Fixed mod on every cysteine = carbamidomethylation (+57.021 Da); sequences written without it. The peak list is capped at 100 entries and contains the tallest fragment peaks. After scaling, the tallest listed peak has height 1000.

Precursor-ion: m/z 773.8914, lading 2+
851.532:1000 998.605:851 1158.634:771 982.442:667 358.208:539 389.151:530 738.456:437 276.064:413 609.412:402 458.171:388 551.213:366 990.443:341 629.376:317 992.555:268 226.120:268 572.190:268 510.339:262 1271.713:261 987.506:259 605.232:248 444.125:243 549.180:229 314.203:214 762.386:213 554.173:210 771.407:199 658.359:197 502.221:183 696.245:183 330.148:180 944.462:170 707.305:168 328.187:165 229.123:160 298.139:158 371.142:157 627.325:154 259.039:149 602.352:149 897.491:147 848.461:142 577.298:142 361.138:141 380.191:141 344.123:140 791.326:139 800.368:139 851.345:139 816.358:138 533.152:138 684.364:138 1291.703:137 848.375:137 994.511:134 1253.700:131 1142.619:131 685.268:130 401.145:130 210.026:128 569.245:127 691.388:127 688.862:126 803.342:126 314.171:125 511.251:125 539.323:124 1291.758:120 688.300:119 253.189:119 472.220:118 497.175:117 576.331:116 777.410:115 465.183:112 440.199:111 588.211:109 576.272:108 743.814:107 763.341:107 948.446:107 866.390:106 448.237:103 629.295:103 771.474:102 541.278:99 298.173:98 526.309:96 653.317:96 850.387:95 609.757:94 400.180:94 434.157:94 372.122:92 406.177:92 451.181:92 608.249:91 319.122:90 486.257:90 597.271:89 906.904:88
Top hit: DCLCFIEVILHK (high)
Modified residues: only the fixed ones | Chemical formula: C69H111N17O19S2 | Error: -0.1 ppm | Intensity explained: 30% | Backbone bonds with an ion: 7 of 11 | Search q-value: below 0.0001 | Neutral mass: 1545.768 Da
Fragment ions: 510.339 is y4; 609.412 is y5; 738.456 is y6; 851.532 is y7; 998.605 is y8; 1158.634 is y9; 1271.713 is y10; 276.064 is b2; 389.151 is b3; 549.180 is b4; 696.245 is b5; 1253.700 is y10-H2O; 371.142 is b3-H2O; 791.326 is b6-H2O

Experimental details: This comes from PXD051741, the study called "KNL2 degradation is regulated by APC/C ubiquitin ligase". The sample is from Arabidopsis thaliana. Recorded for this sample: extract: IgG bead affinity purification, in-gel tryptic digest. Digestion enzyme: trypsin. Which instrument? maXis.